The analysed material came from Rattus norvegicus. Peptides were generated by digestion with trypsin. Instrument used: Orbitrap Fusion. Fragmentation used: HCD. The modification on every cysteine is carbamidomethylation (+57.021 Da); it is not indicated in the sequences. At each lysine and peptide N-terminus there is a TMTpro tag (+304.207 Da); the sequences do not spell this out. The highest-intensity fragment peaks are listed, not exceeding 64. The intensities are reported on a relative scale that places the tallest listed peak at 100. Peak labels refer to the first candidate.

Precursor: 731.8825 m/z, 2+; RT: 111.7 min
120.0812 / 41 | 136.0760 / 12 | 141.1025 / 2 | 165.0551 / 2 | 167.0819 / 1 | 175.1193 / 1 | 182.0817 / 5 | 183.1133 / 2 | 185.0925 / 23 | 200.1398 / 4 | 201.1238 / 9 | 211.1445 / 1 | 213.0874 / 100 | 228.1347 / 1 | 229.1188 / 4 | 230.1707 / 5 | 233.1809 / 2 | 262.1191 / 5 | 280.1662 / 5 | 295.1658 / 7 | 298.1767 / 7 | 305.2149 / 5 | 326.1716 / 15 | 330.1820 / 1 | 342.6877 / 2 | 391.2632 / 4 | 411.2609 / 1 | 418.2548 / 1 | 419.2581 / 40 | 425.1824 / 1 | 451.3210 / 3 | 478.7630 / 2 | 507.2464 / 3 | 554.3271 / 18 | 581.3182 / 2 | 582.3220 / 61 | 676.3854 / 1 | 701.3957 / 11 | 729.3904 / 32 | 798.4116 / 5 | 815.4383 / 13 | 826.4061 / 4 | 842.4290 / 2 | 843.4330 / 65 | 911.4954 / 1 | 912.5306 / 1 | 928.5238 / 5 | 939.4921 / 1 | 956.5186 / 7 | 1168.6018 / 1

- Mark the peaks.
  120.0812 imm(F), 136.0760 imm(Y), 182.0817 y1, 185.0925 internal PD-CO, 200.1398 internal NL-CO, 201.1238 internal DI-CO, 211.1445 internal LP, 213.0874 internal PD, 228.1347 internal NL, 229.1188 internal DI, 262.1191 internal FN, 295.1658 y2, 305.2149 whole tag, 326.1716 internal LPD, 391.2632 a1, 419.2581 b1, 425.1824 internal YFN, 507.2464 y4, 554.3271 a2, 582.3220 b2, 701.3957 a3, 729.3904 b3, 815.4383 a4, 826.4061 b4-NH3, 843.4330 b4, 928.5238 a5, 939.4921 b5-NH3, 956.5186 b5, 1168.6018 b7

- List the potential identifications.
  {"NYFNLPDIY": 0.99}